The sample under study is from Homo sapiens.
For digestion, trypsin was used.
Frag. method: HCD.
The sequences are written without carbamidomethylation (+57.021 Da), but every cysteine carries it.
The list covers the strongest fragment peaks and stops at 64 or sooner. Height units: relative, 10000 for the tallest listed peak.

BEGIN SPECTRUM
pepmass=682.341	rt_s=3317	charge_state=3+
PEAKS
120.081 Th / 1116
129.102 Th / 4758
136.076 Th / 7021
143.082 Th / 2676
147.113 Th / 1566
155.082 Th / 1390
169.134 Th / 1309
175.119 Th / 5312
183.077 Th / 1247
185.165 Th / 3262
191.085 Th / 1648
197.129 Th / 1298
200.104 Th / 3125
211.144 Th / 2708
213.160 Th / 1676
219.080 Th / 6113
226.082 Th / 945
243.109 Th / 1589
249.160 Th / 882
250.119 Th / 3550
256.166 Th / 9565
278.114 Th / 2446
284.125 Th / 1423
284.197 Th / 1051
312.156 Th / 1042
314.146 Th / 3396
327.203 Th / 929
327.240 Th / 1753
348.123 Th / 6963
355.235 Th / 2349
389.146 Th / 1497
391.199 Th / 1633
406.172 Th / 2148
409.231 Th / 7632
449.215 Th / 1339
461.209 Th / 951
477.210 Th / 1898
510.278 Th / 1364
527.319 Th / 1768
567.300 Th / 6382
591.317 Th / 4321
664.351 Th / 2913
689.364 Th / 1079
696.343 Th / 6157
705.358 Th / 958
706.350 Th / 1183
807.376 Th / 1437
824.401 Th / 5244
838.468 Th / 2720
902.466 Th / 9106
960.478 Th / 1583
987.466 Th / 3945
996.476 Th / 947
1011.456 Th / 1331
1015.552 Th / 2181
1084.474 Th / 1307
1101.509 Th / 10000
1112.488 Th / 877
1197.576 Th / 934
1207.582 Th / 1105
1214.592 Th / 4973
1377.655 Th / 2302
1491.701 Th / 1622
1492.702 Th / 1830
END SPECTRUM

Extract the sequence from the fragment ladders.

The neutral mass calculated from the precursor m/z 682.341 and charge 3+ is 2044.001 Da.

y series from the C-terminal end, starting value H2O + H+ (19.018):
y1 175.119: +156.101 = R
y3 409.231: +234.112 = a gap, perhaps A + Y, or F + S, or H + P
y4 510.278: +101.047 = T
y5 567.300: +57.022 = G
y6 696.343: +129.043 = possibly E
y7 824.401: +128.058 = Q
y8 987.466: +163.065 = Y
y9 1101.509: +114.043 = N
y10 1214.592: +113.083 = L/I
y11 1377.655: +163.063 = Y
y12 1491.701: +114.046 = N
Mass difference, last y ion to MH+: 553.31 = an unresolved gap

Reading from the N-terminal end, the b series starts at a proton (1.007):
b2 143.082: +142.075 = possibly A + A
b3 256.166: +113.084 = L/I
b4 355.235: +99.069 = V

Given the precursor mass, the b ion at 355.235 and the y ion at 1491.701 break bonds that are 199.08 apart: a gap, perhaps A + Q

Partial sequence: (142.075 Da)LV(199.08 Da)NYLNYQ(129.043 Da)GT(234.112 Da)R. Any L could be I.

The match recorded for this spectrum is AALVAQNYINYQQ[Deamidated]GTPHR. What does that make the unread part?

AA accounts for the 142.075 gap (calc. 142.074).
AQ accounts for the 199.08 gap (calc. 199.096).
Q[Deamidated] accounts for the 129.043 gap (calc. 129.043).
PH accounts for the 234.112 gap (calc. 234.112).
Total: 2044.013 Da calculated, 2044.001 Da from the precursor.

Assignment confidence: strong, 90%
Peak identities: 175.119 y1; 409.231 y3; 510.278 y4; 567.300 y5; 696.343 y6; 824.401 y7; 987.466 y8; 1101.509 y9; 1214.592 y10; 1377.655 y11; 1491.701 y12; 143.082 b2; 256.166 b3; 355.235 b4; 807.376 y7-NH3; 1084.474 y9-NH3; 1197.576 y10-NH3; 327.240 a4; 185.165 int(LV-CO); 200.104 int(AQ); 213.160 int(LV); 243.109 int(QN); 250.119 int(NY-CO); 278.114 int(NY); 284.197 int(ALV); 314.146 int(AQN); 391.199 int(NYI); 406.172 int(QNY); 477.210 int(AQNY); 136.076 Y immonium; 1492.702 y12 M+1